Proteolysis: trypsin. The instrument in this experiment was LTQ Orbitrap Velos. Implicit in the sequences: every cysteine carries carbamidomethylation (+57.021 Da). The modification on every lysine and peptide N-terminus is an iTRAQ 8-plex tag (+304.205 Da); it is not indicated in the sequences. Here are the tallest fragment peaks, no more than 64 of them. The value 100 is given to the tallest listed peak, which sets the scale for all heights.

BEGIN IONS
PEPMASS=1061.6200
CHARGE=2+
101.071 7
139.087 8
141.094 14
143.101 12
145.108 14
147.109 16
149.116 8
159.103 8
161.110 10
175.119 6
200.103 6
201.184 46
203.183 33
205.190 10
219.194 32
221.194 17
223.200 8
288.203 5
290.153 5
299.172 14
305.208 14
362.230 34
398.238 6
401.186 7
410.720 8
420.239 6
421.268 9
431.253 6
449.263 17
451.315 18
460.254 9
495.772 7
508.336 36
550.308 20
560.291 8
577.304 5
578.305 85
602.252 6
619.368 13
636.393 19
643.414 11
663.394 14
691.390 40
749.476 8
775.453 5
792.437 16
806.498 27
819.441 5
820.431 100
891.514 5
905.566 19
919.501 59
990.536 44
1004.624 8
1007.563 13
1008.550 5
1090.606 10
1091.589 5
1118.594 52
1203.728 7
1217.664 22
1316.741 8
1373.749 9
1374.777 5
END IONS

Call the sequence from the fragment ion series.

Precursor at m/z 1061.6200 and 2+, hence neutral mass 2121.225 Da.

Take water plus a proton (19.018) as the start and read the y series from the C-terminus:
y1 451.315: +432.297 = K(+304.21)
y2 508.336: +57.021 = G
y3 636.393: +128.057 = Q
y4 749.476: +113.083 = L/I
y5 806.498: +57.022 = G
y6 905.566: +99.068 = V
y7 1004.624: +99.058 = V
y9 1203.728: +199.104 = a gap that could be A + Q
Delta (MH+ - last y): 918.50 = unidentified residues

b-ion ladder, read starting at the N-terminus, from a single proton (1.007):
b1 362.230: +361.223 = G with the terminal +304.21
b2 449.263: +87.033 = S
b3 578.305: +129.042 = E
b4 691.390: +113.085 = L/I
b5 820.431: +129.041 = E
b6 919.501: +99.070 = V
b7 990.536: +71.035 = A
b8 1118.594: +128.058 = Q
b9 1217.664: +99.070 = V
b? 1373.749: +156.085 = a gap that could be R, or G + V

The peptide GSEIEVAQVVGIQGK is the match, with a theoretical mass of 2121.225 Da. Caveat: nothing in these steps tells L from I.

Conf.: 99%
Marked peaks: 820.43 [b5], 578.31 [b3], 919.50 [b6], 1118.59 [b8], 990.54 [b7], 691.39 [b4], 508.34 [y2], 362.23 [b1], 806.50 [y5], 1217.66 [b9], 550.31 [a3], 636.39 [y3], 905.57 [y6], 451.32 [y1], 449.26 [b2], 792.44 [a5], 305.21 [intact tag], 299.17 [internal-VAQ], 663.39 [a4], 619.37 [y3-NH3], 1373.75 [b11], 421.27 [a2], 560.29 [b3-H2O], 1004.62 [y7], 749.48 [y4], 101.07 [imm(Q)], 1203.73 [y9], 200.10 [internal-AQ], 431.25 [b2-H2O], 398.24 [internal-VAQV]